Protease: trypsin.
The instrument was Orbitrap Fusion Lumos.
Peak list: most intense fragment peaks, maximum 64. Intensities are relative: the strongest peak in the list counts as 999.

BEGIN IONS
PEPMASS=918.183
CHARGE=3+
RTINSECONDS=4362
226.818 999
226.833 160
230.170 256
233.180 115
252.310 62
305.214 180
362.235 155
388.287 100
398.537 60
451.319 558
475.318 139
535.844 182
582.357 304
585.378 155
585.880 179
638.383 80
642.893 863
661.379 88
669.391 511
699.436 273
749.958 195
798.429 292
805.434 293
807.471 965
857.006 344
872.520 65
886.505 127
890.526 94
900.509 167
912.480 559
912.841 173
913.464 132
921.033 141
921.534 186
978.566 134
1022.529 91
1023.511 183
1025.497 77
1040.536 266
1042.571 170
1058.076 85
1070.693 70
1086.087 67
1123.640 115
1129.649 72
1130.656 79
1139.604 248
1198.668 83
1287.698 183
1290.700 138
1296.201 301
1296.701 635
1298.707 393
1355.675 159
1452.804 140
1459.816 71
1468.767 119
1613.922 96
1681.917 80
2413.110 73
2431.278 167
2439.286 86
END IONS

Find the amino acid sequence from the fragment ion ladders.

The 3+ precursor at m/z 918.183 corresponds to a neutral mass of 2751.527 Da.

y ions, from the C-terminus, starting at water plus a proton (19.018):
y1 451.319: +432.301 = K(+304.21)
y2 582.357: +131.038 = M
y3 669.391: +87.034 = S
y4 798.429: +129.038 = E
y5 912.480: +114.051 = N
y6 1040.536: +128.056 = Q
y7 1139.604: +99.068 = V
y9 1355.675: +216.071 = a gap that may be D + T, or E + S (this step gives no order)
y10 1468.767: +113.092 = L/I
Subtracting the last y ion from MH+: 1283.77 = an open gap

b series from the N-terminal end, starting value H+ (1.007):
b1 362.235: +361.228 = G with the terminal +304.21
b2 475.318: +113.083 = L/I
b3 638.383: +163.065 = Y
b4 1070.693: +432.310 = K(+304.21)

Joining the ladders at b 1070.693 and y 1468.767: 214.08 = a gap that may be D + V (this step gives no order)

Putting the steps together: [+304.2071]-GLYK[+304.2071]{214.08}L{216.071}VQNESMK[+304.2071]. This is not a full sequence. Each L may be isoleucine.

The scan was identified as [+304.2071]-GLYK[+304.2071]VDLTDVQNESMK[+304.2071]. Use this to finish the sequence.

214.08 Da is VD, whose residues add up to 214.095.
216.071 Da is TD, whose residues add up to 216.075.
Calculated mass 2751.530 Da; observed 2751.527 Da.

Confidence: 99%
Peak annotations:
y1 +K[+304.2071]	451.319
y2 +M	582.357
y3 +S	669.391
y4 +E	798.429
y5 +N	912.480
y6 +Q	1040.536
y7 +V	1139.604
y9 +TD	1355.675
y10 +L	1468.767
y13(2+) +K[+304.2071]VD	1058.076
b1 +[+304.2071]-G	362.235
b2 +L	475.318
b3 +Y	638.383
b4 +K[+304.2071]	1070.693
b4(2+)	535.844
b5(2+) +V	585.378
b6(2+) +D	642.893
b7(2+) +L	699.436
b8(2+) +T	749.958
b9 +D	1613.922
b9(2+)	807.471
b10(2+) +V	857.006
b11(2+) +Q	921.033
b13(2+) +NE	1042.571
b14(2+) +S	1086.087
y6-H2O	1022.529
y6-NH3	1023.511
tag ion	305.214
b5(2+) isotope	585.880
b11(2+) isotope	921.534